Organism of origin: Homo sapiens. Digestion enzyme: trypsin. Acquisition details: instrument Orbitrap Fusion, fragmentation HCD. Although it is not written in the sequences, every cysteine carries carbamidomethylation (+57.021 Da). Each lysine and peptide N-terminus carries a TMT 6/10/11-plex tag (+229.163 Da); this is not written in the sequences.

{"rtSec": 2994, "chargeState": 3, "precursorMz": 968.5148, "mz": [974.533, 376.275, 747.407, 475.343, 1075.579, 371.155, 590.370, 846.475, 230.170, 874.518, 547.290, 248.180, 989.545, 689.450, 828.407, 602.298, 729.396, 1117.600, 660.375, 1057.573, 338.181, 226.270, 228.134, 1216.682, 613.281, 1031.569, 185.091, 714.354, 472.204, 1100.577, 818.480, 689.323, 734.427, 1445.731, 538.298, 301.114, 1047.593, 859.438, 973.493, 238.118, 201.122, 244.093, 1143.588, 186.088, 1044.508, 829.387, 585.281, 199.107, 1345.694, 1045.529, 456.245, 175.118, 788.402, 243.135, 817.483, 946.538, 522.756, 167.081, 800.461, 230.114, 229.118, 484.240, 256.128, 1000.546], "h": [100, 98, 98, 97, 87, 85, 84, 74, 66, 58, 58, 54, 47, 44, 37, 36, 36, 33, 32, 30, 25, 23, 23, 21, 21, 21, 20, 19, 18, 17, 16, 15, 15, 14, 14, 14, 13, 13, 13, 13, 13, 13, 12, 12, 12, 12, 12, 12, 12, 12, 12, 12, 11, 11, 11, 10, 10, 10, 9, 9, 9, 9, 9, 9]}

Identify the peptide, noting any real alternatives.
TTDLSVQTPSADLEVQDGQVDVK
Confidence: 99%

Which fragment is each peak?
974.533 b7, 376.275 y1, 747.407 b5, 475.343 y2, 1075.579 b8, 371.155 int. PSAD, 590.370 y3, 846.475 b6, 230.170 cleaved tag, 874.518 y6, 547.290 b3, 989.545 y7, 729.396 b5-H2O, 1117.600 y8, 660.375 b4, 1057.573 b8-H2O, 228.134 int. VQ, 613.281 int. PSADLE, 185.091 int. PS, 472.204 int. EVQD, 1100.577 y8-NH3, 818.480 a6, 1445.731 b12, 301.114 int. QDG, 1047.593 a8, 238.118 int. PSA-H2O, 201.122 int. LS, 244.093 int. QD, 186.088 int. GQ, 199.107 int. TP, 243.135 int. LE, 946.538 a7, 167.081 int. PS-H2O, 230.114 int. QT, 229.118 int. DL, 484.240 int. PSADL, 256.128 int. PSA

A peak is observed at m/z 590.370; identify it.
m/z: 590.370 | Ion: y3 | Description: the last 3 residues (DVK), charge 1+

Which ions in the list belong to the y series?
y1, y2, y3, y6, y7 and y8.

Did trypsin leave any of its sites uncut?
No, none.